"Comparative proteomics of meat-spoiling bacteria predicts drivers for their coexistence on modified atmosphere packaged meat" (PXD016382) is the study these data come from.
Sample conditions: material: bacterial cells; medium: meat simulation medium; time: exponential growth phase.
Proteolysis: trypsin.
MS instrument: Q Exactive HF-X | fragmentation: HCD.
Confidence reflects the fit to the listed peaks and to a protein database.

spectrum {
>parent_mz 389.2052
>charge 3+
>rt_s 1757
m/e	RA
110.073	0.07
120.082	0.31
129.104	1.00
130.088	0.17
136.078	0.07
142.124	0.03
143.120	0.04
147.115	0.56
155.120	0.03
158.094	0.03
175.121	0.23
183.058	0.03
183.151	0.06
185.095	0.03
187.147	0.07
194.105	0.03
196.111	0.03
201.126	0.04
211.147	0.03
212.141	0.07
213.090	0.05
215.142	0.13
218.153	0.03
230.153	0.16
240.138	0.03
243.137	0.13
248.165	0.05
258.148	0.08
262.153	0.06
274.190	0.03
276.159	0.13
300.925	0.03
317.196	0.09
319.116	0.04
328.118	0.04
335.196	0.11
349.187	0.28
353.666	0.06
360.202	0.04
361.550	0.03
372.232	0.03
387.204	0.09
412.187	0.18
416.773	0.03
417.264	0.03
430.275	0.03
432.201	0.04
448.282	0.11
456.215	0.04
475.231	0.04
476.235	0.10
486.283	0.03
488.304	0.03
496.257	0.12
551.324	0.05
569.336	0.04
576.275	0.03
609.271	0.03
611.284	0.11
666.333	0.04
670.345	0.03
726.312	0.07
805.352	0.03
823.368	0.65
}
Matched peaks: 175.121 [y(1) +R] | 262.153 [y(2) +S] | 349.187 [y(3) +S] | 496.257 [y(4) +F] | 611.284 [y(5) +D] | 726.312 [y(6) +D] | 823.368 [y(7) +P] | 412.187 [y(7) 2+] | 476.235 [y(8) 2+ +K] | 215.142 [b(2) +LT] | 670.345 [b(6)] | 158.094 [y(1)-NH3] | 805.352 [y(7)-H2O] | 187.147 [a(2)] | 328.118 [internal PDD] | 456.215 [internal KPDD] | 120.082 [imm. F]
Peptide: LTKPDDFSSR - 0.99
Molecular formula: C50H80N14O18; Theoretical neutral mass: 1164.5775 Da; Precursor mass error: +13.9 ppm; Backbone bonds with an ion: 8 of 9; Measured neutral mass: 1164.594 Da; Residues the ladder does not order: L1-T2
Probably co-isolated: RIFATTDANR [z=3] - 360.202 [y(3)] | 417.264 [b(3)] | 475.231 [y(4)] | 488.304 [b(4)]